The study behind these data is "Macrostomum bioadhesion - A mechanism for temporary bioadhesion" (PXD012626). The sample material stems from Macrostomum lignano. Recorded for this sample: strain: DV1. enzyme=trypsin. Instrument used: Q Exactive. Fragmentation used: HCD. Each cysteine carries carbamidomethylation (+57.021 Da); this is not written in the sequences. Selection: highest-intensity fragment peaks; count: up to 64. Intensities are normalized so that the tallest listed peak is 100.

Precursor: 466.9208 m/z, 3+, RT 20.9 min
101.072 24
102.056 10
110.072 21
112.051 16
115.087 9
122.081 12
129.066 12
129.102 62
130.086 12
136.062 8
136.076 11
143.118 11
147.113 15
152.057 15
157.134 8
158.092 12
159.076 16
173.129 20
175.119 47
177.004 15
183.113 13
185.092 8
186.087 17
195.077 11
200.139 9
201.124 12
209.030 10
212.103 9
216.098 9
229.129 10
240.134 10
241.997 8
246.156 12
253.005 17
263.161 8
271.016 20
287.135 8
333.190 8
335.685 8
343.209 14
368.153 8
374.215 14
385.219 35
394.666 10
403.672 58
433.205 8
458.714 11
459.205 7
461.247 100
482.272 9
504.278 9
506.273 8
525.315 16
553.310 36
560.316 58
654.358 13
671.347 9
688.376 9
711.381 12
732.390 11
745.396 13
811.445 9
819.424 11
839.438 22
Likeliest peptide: IRDPATGQVSQAR (near certain, 99%)
PTMs: none | Elemental formula: C57H99N21O20 | Calculated mass: 1397.7375 Da | Backbone bonds with an ion: 10 of 12 | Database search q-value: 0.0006 | Precursor neutral mass: 1397.741 Da | Residues whose order the peaks leave open: I1-D3
Explained peaks:
101.072 24 <imm(Q)>
102.056 10 <?>
110.072 21 <?>
112.051 16 <?>
115.087 9 <?>
122.081 12 <?>
129.066 12 <?>
129.102 62 <?>
130.086 12 <?>
136.062 8 <?>
136.076 11 <?>
143.118 11 <?>
147.113 15 <?>
152.057 15 <?>
157.134 8 <?>
158.092 12 <y1-NH3>
159.076 16 <?>
173.129 20 <?>
175.119 47 <y1>
177.004 15 <?>
183.113 13 <?>
185.092 8 <?>
186.087 17 <?>
195.077 11 <?>
200.139 9 <?>
201.124 12 <?>
209.030 10 <?>
212.103 9 <?>
216.098 9 <?>
229.129 10 <y2-NH3>
240.134 10 <?>
241.997 8 <?>
246.156 12 <y2>
253.005 17 <?>
263.161 8 <?>
271.016 20 <?>
287.135 8 <TGQ internal>
333.190 8 <?>
335.685 8 <y6-H2O^2+>
343.209 14 <?>
368.153 8 <?>
374.215 14 <y3>
385.219 35 <b3>
394.666 10 <?>
403.672 58 <?>
433.205 8 <?>
458.714 11 <?>
459.205 7 <?>
461.247 100 <y4>
482.272 9 <b4>
504.278 9 <?>
506.273 8 <?>
525.315 16 <a5>
553.310 36 <b5>
560.316 58 <y5>
654.358 13 <b6>
671.347 9 <y6-NH3>
688.376 9 <y6>
711.381 12 <b7>
732.390 11 <?>
745.396 13 <y7>
811.445 9 <a8>
819.424 11 <?>
839.438 22 <b8>